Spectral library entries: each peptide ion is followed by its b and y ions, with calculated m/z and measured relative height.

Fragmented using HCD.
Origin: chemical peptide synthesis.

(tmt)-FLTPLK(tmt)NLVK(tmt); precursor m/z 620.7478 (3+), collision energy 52
376.276 45 y1+
377.239 100 b1+
475.344 20 y2+
490.323 41 b2+
579.886 2 b6++
588.428 8 y3+
591.370 26 b3+
635.437 2 y7++
636.908 2 b7++
702.471 8 y4+
801.507 4 b5+

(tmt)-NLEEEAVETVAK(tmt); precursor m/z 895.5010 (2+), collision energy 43
344.213 100 b1+
376.276 65 y1+
447.313 50 y2+
457.297 38 b2+
546.381 16 y3+
586.340 57 b3+
647.429 19 y4+
715.382 40 b4+
776.472 16 y5+
844.425 62 b5+
875.540 6 y6+
915.462 52 b6+
946.577 7 y7+
1014.531 17 b7+
1075.620 3 y8+
1143.573 17 b8+
1244.621 5 b9+

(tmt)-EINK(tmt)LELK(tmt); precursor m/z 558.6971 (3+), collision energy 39
359.213 83 b1+
376.276 81 y1+
472.297 81 b2+
489.360 64 y2+
528.845 36 b5++
544.876 21 y5++
586.340 21 b3+
593.366 100 b6++
601.897 48 y6++
618.402 62 y3+
649.908 29 b7++
658.439 64 y7++
731.486 24 y4+

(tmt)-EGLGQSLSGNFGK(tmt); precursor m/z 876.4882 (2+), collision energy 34
359.213 92 b1+
376.276 50 y1+
416.234 70 b2+
433.297 98 y2+
529.318 86 b3+
580.366 59 y3+
586.340 46 b4+
694.409 25 y4+
714.398 73 b5+
751.430 61 y5+
801.430 62 b6+
838.462 100 y6+
914.514 47 b7+
951.546 33 y7+
1001.547 25 b8+
1038.578 56 y8+
1058.568 10 b9+
1166.637 12 y9+
1172.611 24 b10+
1223.658 44 y10+
1319.679 10 b11+
1336.742 6 y11+
1376.701 10 b12+
1393.764 29 y12+

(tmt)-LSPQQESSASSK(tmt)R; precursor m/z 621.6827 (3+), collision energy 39
175.119 40 y1+
266.692 4 y2++
343.254 55 b1+
353.724 6 y4++
389.243 6 y5++
430.286 86 b2+
432.759 5 y6++
476.275 57 y7++
540.796 9 y8++
604.825 14 y9++
619.409 4 y3+
655.398 47 b4+
668.855 12 y10++
706.441 9 y4+
717.381 100 y11++
760.897 86 y12++
783.456 14 b5+
844.965 30 b12++
864.510 10 y6+
912.499 17 b6+
951.542 16 y7+
999.531 4 b7+
1080.585 6 y8+
1208.643 8 y9+

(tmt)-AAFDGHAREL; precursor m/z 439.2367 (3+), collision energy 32
132.102 4 y1+
301.207 17 b1+
313.174 50 y5++
341.685 43 y6++
372.244 67 b2+
399.199 6 y7++
414.714 8 b6++
417.246 13 y3+
450.232 2 b7++
472.733 3 y8++
488.283 100 y4+
508.251 4 y9++
519.313 33 b3+
528.283 2 b8++
592.804 3 b9++
625.342 15 y5+
634.340 55 b4+
682.363 17 y6+
691.361 43 b5+
797.390 8 y7+
944.458 2 y8+
1015.496 1 y9+

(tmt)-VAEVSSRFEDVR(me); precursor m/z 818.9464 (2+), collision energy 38
189.135 24 y1+
288.203 100 y2+
329.239 10 b1+
400.276 4 b2+
403.230 3 y3+
529.318 9 b3+
554.791 3 y9++
617.835 1 b9++
628.387 5 b4+
654.831 1 y11++
675.349 12 b10++
679.341 2 y5+
715.419 2 b5+
724.883 2 b11++
802.451 2 b6+
958.552 2 b7+
1234.663 4 b9+
1308.654 2 y11+
1349.690 40 b10+
1448.758 2 b11+